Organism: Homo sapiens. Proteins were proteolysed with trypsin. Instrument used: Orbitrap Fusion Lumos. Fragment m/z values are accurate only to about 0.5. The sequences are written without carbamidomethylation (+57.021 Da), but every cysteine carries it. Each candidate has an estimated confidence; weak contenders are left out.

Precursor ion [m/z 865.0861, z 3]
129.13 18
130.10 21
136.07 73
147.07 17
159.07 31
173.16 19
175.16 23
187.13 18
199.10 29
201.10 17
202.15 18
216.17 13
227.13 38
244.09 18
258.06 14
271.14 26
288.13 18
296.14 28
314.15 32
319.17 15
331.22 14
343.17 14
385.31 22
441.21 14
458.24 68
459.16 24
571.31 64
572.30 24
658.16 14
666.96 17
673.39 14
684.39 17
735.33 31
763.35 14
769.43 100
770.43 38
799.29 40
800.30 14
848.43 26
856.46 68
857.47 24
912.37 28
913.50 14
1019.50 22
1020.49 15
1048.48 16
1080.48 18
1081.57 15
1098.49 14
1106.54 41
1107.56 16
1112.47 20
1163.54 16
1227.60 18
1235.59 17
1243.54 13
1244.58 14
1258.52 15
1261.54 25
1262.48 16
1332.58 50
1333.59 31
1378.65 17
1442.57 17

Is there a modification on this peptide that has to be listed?
None.

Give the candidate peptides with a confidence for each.
KNEVYETFSYPESYSPTLPVSR
Est. probability: 99%

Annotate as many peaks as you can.
175.16 (y1+) | 458.24 (y4+) | 571.31 (y5+) | 769.43 (y7+) | 385.31 (y7++) | 856.46 (y8+) | 1019.50 (y9+) | 1106.54 (y10+) | 1235.59 (y11+) | 1332.58 (y12+) | 666.96 (y12++) | 763.35 (b6+) | 1098.49 (b9+) | 1261.54 (b10+) | 244.09 (y2-H2O+) | 343.17 (y3-H2O+) | 441.21 (y4-NH3+) | 1080.48 (b9-H2O+) | 1243.54 (b10-H2O+) | 1244.58 (b10-NH3+) | 735.33 (b12-H2O++ or a6+) | 136.07 (immonium Y) | 459.16 (y4+ iso1) | 572.30 (y5+ iso1) | 770.43 (y7+ iso1) | 857.47 (y8+ iso1) | 1020.49 (y9+ iso1) | 1081.57 (b9-H2O+ iso1) | 1107.56 (y10+ iso1) | 1262.48 (b10+ iso1) | 1333.59 (y12+ iso1)

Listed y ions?
y1, y4, y5, y7, y8, y9, y10, y11 and y12.

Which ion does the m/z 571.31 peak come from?
m/z 571.31 is y5+: the last 5 residues (LPVSR), charge 1+.

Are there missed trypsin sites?
1 (after K1).

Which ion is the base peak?
m/z 769.43 = y7+; the last 7 residues (PTLPVSR), charge 1+.